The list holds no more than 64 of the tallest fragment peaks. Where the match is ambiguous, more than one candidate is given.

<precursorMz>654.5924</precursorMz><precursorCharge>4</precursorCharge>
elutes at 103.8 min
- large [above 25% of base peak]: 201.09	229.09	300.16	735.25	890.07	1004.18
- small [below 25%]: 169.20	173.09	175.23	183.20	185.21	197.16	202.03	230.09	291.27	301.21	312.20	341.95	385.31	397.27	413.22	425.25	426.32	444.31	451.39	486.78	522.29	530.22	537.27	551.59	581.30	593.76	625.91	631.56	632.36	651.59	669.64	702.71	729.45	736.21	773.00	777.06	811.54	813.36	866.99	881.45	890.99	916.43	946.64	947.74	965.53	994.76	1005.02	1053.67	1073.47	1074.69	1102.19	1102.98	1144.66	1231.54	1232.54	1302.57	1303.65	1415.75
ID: VEALPVDLPEHIASAS(+27.99)FETHAVVR, 85% / something unlisted, 15%
Mods: formylation on S16; Elemental formula: C117H183N31O37; Theoretical neutral mass: 2614.3391 Da; Precursor error: +0.5 ppm; Share of listed intensity explained: 67%; Cleavages seen: 18 of 23; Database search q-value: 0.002; Source protein: Vitellogenin 6 precursor (vtg6, A0A8M1NG90); Protein positions: 908-931; Protein's organism: Danio rerio; Measured neutral mass: 2614.340 Da
Peak annotations:
175.23 → y1
201.09 → a2
229.09 → b2
291.27 → y5++
300.16 → b3
341.95 → y6++
385.31 → a4
413.22 → b4
444.31 → y4
537.27 → y9++
581.30 → y5
593.76 → y16+++
631.56 → y17+++
651.59 → y12++
669.64 → y18+++
735.25 → y20+++
777.06 → y14++
811.54 → y7
890.07 → y16++
916.43 → b9-H2O
946.64 → y17++
1004.18 → y18++
1053.67 → y19++
1073.47 → y9
1102.19 → y20++
1144.66 → y10
1231.54 → y11
1232.54 → y11 isotope
1302.57 → y12
1303.65 → y12 isotope
1415.75 → y13

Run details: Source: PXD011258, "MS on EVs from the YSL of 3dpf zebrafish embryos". The sample under study is from Danio rerio. The study characterises extracellular vesicles (exosomes) in zebrafish using CD63-pHluorin as a marker. EVs from cultured zebrafish fibroblasts were profiled first. Then EVs from dissociated 3 dpf embryos expressing CD63-pHluorin in the yolk syncytial layer were enriched by GFP-trap and compared with a background pull-down from non-expressing control embryos. Experimental condition: material: extracellular vesicles. For digestion, trypsin was used. MS2 spectra: HCD, acquired on LTQ Orbitrap. Fragment m/z values are accurate only to about 0.5.